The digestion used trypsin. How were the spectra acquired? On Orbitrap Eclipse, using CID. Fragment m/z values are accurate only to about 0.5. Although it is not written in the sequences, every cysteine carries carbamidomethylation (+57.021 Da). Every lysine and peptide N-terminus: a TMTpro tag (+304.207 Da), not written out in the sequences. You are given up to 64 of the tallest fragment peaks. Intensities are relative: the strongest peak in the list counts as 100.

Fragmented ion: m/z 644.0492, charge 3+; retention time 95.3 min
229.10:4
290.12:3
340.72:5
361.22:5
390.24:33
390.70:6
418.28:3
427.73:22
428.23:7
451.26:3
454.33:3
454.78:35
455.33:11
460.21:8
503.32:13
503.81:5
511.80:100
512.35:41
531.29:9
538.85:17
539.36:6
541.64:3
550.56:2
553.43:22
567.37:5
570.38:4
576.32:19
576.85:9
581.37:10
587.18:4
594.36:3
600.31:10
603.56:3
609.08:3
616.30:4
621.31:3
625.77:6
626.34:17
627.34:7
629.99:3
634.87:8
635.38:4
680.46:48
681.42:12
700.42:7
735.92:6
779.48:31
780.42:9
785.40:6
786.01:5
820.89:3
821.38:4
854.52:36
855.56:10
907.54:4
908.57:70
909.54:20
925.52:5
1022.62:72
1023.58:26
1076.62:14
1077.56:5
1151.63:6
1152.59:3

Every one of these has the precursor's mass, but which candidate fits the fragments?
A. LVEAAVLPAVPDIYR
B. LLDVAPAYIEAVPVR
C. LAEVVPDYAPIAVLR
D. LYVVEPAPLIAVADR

Choose D, LYVVEPAPLIAVADR. Matched fragment ions of the b and y series: 2 for A, 4 for B, 1 for C and 18 for D.

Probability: 0.99
Fragment assignments: 290.12 is y2, 361.22 is y3, 460.21 is y4, 531.29 is y5, 854.52 is y8, 427.73 is y8++, 925.52 is y9, 1022.62 is y10, 511.80 is y10++, 1151.63 is y11, 576.32 is y11++, 418.28 is b1, 581.37 is b2, 680.46 is b3, 779.48 is b4, 908.57 is b5, 1076.62 is b7, 538.85 is b7++, 700.42 is b10++, 735.92 is b11++, 907.54 is y9-H2O, 567.37 is y11-H2O++, 634.87 is b9-H2O++, 390.24 is a1, 553.43 is a2, 626.34 is y6-H2O or y12++, 681.42 is b3 isotope, 780.42 is b4 isotope, 855.56 is y8 isotope, 909.54 is b5 isotope, 1023.58 is y10 isotope, 1077.56 is b7 isotope, 1152.59 is y11 isotope